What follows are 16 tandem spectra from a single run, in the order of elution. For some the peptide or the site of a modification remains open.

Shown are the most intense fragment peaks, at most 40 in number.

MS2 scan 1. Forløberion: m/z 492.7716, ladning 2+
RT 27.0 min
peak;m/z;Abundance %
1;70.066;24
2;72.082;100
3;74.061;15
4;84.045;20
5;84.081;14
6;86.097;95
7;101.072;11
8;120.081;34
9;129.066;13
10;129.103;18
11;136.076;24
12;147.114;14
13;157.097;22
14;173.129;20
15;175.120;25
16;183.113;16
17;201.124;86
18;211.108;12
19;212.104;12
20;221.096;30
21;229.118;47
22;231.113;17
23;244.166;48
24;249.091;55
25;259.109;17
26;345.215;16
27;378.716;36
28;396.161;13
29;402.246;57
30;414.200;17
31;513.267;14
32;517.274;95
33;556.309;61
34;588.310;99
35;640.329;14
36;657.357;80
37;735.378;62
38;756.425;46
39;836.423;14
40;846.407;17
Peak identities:
| m/z | ion |
|---|---|
| 147.114 | y1 |
| 244.166 | y2 |
| 556.309 | y6 |
| 756.425 | y8 |
| 378.716 | y8^2+ |
| 229.118 | b2 |
| 129.103 | y1-H2O |
| 211.108 | b2-H2O |
| 201.124 | a2 |
| 70.066 | imm. P |
| 72.082 | imm. V |
| 84.081 | imm. K-NH3 |
| 86.097 | imm. L/I |
Top candidate: (+42.01)-SVSIPSGAPK 30%; something unlisted 70%

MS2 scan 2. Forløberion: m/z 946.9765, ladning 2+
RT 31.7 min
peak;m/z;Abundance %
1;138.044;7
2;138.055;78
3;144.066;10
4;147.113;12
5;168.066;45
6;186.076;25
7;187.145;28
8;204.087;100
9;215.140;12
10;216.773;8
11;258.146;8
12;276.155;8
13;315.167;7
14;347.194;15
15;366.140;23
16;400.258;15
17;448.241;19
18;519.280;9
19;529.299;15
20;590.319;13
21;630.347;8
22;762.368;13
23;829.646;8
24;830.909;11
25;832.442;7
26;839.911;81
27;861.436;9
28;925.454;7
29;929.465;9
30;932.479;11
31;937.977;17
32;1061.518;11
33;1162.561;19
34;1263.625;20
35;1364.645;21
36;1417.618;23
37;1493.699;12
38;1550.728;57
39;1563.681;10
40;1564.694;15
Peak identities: no ion series assigned
Top candidate: not identified

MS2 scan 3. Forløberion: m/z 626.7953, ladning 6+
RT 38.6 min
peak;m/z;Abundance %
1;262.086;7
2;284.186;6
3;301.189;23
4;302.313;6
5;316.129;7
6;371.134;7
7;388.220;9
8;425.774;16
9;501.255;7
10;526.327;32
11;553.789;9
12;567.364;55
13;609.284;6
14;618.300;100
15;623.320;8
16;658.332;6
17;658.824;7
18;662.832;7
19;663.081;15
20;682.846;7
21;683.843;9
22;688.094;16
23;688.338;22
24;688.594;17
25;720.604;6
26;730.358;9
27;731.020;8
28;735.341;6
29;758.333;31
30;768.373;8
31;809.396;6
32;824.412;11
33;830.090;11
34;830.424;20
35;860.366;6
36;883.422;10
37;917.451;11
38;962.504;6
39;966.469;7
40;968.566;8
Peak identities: no ion series assigned
Top candidate: unknown

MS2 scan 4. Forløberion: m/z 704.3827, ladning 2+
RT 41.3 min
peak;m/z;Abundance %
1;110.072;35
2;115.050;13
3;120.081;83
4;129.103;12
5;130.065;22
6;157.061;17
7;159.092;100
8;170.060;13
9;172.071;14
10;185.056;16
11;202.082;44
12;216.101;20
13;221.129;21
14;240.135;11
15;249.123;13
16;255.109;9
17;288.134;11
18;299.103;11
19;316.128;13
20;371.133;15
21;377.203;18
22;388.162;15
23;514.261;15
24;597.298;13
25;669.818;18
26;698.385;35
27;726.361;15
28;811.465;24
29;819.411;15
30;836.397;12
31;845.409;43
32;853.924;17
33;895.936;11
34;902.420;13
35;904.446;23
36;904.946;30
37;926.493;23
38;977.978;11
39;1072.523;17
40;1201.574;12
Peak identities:
| m/z | ion |
|---|---|
| 698.385 | y6 |
| 811.465 | y7 |
| 926.493 | y8 |
| 240.135 | b2 |
| 597.298 | b5 |
Top candidate: (+26.02)-VNNKDLPSPIER 35%; something unlisted 65%

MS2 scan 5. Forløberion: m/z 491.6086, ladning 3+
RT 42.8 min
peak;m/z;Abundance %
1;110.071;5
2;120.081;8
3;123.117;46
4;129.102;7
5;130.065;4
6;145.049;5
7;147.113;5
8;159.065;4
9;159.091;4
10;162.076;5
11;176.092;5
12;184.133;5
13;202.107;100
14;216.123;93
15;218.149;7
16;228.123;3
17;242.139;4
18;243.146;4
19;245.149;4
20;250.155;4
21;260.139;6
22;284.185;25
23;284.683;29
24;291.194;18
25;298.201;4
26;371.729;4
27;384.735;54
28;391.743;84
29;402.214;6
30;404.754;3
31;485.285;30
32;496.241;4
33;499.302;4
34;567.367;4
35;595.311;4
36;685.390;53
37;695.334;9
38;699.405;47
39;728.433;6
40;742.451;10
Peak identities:
| m/z | ion |
|---|---|
| 147.113 | y1 |
| 218.149 | y2 |
| 496.241 | y4 |
| 595.311 | y5 |
| 129.102 | y1-H2O |
Top candidate: (+26.02)-QGKSPQLLVYDAK 35%; something unlisted 65%

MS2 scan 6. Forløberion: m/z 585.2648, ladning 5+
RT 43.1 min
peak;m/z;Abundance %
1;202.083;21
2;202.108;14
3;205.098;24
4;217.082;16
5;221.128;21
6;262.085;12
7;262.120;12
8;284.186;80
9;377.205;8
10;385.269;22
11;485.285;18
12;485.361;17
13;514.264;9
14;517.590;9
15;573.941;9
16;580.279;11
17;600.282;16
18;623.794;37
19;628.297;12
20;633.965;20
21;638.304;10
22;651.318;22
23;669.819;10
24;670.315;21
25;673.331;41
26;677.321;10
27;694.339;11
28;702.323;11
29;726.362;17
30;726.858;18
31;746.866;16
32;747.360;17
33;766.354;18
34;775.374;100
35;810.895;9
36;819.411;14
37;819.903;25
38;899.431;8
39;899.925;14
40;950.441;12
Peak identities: no ion series assigned
Top candidate: unassigned

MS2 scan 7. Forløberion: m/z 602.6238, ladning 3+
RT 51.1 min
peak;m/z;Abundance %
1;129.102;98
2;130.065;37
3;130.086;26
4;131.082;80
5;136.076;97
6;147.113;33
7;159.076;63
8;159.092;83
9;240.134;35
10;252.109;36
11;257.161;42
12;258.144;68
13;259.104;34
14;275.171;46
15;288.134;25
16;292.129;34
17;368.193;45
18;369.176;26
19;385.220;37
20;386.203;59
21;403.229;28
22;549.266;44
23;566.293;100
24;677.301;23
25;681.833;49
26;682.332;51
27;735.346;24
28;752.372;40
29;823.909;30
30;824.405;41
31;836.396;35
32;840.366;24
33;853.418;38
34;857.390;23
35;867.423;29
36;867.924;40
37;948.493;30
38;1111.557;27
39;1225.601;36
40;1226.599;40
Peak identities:
| m/z | ion |
|---|---|
| 147.113 | y1 |
| 275.171 | y2 |
| 403.229 | y3 |
| 566.293 | y4 |
| 752.372 | y5 |
| 853.418 | y6 |
| 1226.599 | y9 |
| 682.332 | y10^2+ |
| 824.405 | y13^2+ |
| 867.924 | y14^2+ |
| 159.076 | b2 |
| 677.301 | b7 |
| 840.366 | b8 |
| 129.102 | y1-H2O |
| 130.086 | y1-NH3 |
| 257.161 | y2-H2O |
| 258.144 | y2-NH3 |
| 385.220 | y3-H2O |
| 386.203 | y3-NH3 |
| 549.266 | y4-NH3 |
| 735.346 | y5-NH3 |
| 836.396 | y6-NH3 |
| 948.493 | y7-H2O |
| 1111.557 | y8-H2O |
| 131.082 | a2 |
| 259.104 | internal SGN |
| 288.134 | internal TW |
| 292.129 | internal YQ |
| 136.076 | imm. Y |
| 159.092 | imm. W |
Top candidate: ASGNIHN(-17.03)YLTWYQQK 70%; something unlisted 30%

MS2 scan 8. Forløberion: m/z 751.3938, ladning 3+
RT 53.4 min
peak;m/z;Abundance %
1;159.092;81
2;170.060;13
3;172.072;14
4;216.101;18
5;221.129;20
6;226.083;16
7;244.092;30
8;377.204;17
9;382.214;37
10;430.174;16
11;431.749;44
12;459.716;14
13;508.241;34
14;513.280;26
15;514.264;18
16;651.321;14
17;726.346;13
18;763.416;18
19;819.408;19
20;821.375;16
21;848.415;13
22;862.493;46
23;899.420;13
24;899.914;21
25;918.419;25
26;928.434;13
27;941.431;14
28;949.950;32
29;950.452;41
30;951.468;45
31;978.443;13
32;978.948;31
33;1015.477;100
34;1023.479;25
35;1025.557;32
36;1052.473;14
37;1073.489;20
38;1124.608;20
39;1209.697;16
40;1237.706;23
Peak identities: no ion series assigned
Top candidate: not identified

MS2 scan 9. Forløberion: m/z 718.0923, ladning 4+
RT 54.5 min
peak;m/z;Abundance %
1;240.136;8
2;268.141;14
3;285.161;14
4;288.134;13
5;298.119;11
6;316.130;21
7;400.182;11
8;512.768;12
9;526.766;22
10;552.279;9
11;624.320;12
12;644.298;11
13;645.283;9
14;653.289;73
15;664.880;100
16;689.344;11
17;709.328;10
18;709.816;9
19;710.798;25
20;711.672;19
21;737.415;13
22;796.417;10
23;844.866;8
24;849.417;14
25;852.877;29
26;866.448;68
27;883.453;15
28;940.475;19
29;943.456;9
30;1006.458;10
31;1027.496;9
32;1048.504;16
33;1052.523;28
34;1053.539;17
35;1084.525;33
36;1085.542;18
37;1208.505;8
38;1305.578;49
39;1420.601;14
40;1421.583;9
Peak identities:
| m/z | ion |
|---|---|
| 644.298 | y5 |
| 852.877 | y15^2+ |
| 624.320 | b6 |
| 866.448 | b8 |
| 1052.523 | b9 |
| 526.766 | b9^2+ |
| 268.141 | b2-NH3 |
| 849.417 | b8-NH3 |
Top candidate: QRPGQGLEWIGQIYPGDGD(+57.02)TYYNGK 20%; QRPGQGLEWIGQIYPGD(+57.02)GDTYYNGK 15%; something unlisted 65%

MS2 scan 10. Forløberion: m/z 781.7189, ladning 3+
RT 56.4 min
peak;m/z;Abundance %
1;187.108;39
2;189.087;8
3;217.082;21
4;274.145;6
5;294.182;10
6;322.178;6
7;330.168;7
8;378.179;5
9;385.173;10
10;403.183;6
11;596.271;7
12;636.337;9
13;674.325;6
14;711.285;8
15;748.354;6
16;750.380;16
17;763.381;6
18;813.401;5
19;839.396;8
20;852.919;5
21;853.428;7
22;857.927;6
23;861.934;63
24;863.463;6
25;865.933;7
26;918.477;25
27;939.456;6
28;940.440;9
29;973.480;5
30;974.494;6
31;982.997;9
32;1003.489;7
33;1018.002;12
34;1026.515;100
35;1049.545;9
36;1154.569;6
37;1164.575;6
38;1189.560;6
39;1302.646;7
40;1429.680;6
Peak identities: no ion series assigned
Top candidate: no reliable match

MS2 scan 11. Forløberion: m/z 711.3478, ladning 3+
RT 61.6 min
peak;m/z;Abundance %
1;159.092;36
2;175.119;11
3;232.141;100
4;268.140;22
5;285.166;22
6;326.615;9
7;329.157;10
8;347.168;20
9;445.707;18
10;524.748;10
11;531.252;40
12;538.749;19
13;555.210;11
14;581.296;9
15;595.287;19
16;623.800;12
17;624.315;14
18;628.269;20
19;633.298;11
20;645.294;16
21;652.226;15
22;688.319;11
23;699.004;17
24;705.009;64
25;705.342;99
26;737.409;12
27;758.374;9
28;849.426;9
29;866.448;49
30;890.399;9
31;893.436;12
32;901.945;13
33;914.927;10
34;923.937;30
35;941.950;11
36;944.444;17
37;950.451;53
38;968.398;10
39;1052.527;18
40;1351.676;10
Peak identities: no ion series assigned
Top candidate: unknown

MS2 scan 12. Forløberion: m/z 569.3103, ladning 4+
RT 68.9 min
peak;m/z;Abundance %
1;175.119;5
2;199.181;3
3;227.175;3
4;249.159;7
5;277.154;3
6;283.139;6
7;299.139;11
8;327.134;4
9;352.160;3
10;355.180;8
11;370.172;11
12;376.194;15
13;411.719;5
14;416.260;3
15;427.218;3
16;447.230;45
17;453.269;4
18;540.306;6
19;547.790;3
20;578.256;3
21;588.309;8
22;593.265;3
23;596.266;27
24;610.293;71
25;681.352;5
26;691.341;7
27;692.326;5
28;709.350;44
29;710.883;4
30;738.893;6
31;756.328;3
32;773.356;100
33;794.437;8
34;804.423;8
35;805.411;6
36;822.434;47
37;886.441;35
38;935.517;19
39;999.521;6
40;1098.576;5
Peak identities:
| m/z | ion |
|---|---|
| 709.350 | b6 |
| 355.180 | b6^2+ |
| 822.434 | b7 |
| 411.719 | b7^2+ |
| 738.893 | b13^2+ |
| 691.341 | b6-H2O |
| 804.423 | b7-H2O |
| 681.352 | a6 |
| 794.437 | a7 |
Top candidate: SIIHEEIEIARGQTVALHEK via the M+1 peak 50%; something unlisted 50%

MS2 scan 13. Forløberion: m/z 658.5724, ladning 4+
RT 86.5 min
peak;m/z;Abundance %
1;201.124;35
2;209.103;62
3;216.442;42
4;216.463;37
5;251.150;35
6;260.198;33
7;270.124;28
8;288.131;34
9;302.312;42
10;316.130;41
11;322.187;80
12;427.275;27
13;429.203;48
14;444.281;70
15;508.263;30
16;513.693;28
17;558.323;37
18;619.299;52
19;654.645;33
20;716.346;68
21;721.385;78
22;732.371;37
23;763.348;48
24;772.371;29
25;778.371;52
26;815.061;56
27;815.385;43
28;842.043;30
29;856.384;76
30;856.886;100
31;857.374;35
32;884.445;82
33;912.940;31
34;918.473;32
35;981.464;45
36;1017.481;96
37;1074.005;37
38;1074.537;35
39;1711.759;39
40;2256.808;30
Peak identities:
| m/z | ion |
|---|---|
| 260.198 | y2 |
| 444.281 | y4 |
| 558.323 | y5 |
| 721.385 | y6 |
| 884.445 | y7 |
| 763.348 | y12^2+ |
| 1711.759 | y13 |
| 856.384 | y13^2+ |
| 912.940 | y14^2+ |
| 981.464 | y15^2+ |
| 654.645 | y15^3+ |
| 322.187 | internal LAH |
| 508.263 | internal WLAH |
| 856.886 | y13^2+ isotope |
Top candidate: GLEWLAHIWWN(-17.03)DDKYYNPSLK 35%; something unlisted 65%

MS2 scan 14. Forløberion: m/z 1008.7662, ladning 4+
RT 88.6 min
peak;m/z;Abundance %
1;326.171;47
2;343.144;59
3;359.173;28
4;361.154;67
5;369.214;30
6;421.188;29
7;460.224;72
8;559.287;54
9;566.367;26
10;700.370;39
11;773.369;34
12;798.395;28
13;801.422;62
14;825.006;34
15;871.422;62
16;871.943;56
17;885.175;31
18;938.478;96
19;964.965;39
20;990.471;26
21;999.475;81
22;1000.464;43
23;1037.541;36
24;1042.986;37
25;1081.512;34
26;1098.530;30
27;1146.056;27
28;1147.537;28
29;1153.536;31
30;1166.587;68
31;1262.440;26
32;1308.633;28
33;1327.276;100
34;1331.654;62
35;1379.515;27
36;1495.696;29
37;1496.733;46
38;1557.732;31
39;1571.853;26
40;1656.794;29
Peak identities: no ion series assigned
Top candidate: unassigned

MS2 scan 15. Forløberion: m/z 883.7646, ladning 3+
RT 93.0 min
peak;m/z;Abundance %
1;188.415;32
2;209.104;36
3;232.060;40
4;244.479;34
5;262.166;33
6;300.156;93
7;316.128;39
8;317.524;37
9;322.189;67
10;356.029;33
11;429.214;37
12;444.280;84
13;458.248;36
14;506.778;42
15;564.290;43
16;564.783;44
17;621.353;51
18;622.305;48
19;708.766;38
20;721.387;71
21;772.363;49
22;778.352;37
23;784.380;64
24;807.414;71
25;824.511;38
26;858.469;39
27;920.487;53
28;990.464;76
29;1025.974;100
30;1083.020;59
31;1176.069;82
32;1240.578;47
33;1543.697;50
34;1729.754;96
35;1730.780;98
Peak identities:
| m/z | ion |
|---|---|
| 444.280 | y4 |
| 721.387 | y6 |
| 506.778 | y8^2+ |
| 564.290 | y9^2+ |
| 1543.697 | y12 |
| 772.363 | y12^2+ |
| 1729.754 | y13 |
| 990.464 | y15^2+ |
| 1025.974 | y16^2+ |
| 300.156 | b3 |
| 807.414 | b7 |
| 920.487 | b8 |
| 209.104 | internal AH |
| 316.128 | internal EW |
| 322.189 | internal LAH |
| 429.214 | internal LEW |
Top candidate: GLEWLAHIWWDDDKYYNP(+15.99)ALK 70%; something unlisted 30%

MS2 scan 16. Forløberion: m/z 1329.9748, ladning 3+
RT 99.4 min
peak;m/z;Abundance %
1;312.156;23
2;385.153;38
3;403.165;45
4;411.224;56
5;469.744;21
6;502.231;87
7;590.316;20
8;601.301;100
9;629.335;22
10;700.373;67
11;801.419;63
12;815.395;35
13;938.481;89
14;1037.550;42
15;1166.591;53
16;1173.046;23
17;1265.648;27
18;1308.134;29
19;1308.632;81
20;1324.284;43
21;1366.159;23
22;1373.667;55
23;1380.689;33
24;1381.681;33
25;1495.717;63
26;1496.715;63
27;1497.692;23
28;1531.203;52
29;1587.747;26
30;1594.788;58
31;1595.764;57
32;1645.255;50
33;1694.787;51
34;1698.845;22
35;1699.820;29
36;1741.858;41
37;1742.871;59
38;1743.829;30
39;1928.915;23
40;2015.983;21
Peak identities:
| m/z | ion |
|---|---|
| 629.335 | y5 |
| 801.419 | y7 |
| 938.481 | y8 |
| 469.744 | y8^2+ |
| 1037.550 | y9 |
| 1166.591 | y10 |
| 1265.648 | y11 |
| 1380.689 | y12 |
| 1495.717 | y13 |
| 1594.788 | y14 |
| 1741.858 | y15 |
| 1308.134 | y22^2+ |
| 1743.829 | y30^2+ |
| 403.165 | b3 |
| 502.231 | b4 |
| 601.301 | b5 |
| 700.373 | b6 |
| 815.395 | b7 |
| 1373.667 | b12 |
| 1698.845 | b15 |
| 385.153 | b3-H2O |
| 1324.284 | p-NH3^3+ |
| 1308.632 | y22^2+ isotope |
| 1381.681 | y12 isotope |
| 1496.715 | y13 isotope |
| 1742.871 | y15 isotope |
Top candidate: (+42.01)-VTC(+57.02)VVVDISKDDPEVQFSWFVDDVEVHTAQTQPR 80%; something unlisted 20%

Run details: This one is from Mus musculus. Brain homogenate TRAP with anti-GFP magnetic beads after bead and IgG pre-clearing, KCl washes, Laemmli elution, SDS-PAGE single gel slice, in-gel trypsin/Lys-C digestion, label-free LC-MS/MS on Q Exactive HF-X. The enzyme used for digestion was trypsin. Fragment ions were generated by HCD.